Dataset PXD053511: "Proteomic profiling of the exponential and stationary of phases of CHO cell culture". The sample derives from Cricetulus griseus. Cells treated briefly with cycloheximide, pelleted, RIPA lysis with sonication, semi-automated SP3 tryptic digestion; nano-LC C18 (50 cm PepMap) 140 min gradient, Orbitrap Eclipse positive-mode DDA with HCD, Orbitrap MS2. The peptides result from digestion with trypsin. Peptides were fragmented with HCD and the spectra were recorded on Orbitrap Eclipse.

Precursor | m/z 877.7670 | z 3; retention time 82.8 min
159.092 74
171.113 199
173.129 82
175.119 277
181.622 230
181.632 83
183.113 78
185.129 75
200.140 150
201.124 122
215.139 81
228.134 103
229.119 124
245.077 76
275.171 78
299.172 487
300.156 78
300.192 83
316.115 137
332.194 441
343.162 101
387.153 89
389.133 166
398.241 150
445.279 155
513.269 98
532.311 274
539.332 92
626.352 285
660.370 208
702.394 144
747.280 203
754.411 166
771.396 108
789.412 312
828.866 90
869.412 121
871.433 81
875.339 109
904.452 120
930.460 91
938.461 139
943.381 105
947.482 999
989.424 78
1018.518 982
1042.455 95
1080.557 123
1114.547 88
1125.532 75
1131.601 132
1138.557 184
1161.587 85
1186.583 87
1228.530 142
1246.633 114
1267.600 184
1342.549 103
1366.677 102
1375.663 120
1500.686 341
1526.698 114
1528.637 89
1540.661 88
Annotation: 275.17 y2, 332.19 y3, 445.28 y4, 532.31 y5, 660.37 y6, 789.41 y7, 947.48 y9, 1018.52 y10, 1131.60 y11, 1246.63 y12, 1375.66 y13, 171.11 b2, 299.17 b3, 398.24 b4, 513.27 b5, 626.35 b6, 754.41 b7, 1114.55 b11, 1500.69 b15, 771.40 y7-H2O, 930.46 y9-NH3, 938.46 b9-H2O, 173.13 internal SL-CO, 183.11 internal SL-H2O, 185.13 internal IA, 200.14 internal QV-CO, 201.12 internal SL, 228.13 internal QV, 229.12 internal DL, 245.08 internal ED, 300.16 internal DIA, 316.12 internal AED, 343.16 internal QVD, 387.15 internal AAED
Shortlist: {"GLQVDLQSDGTAAEDIAASEQSLGQK": 0.99}
Elemental formula: C108H179N31O45
Monoisotopic mass: 2630.2671 Da
Mass error: +4.6 ppm
Share of listed intensity explained: 67%
Precursor neutral mass: 2630.279 Da
Order taken from the database: G1-L2, S8-T11, A18-S19, Q25-K26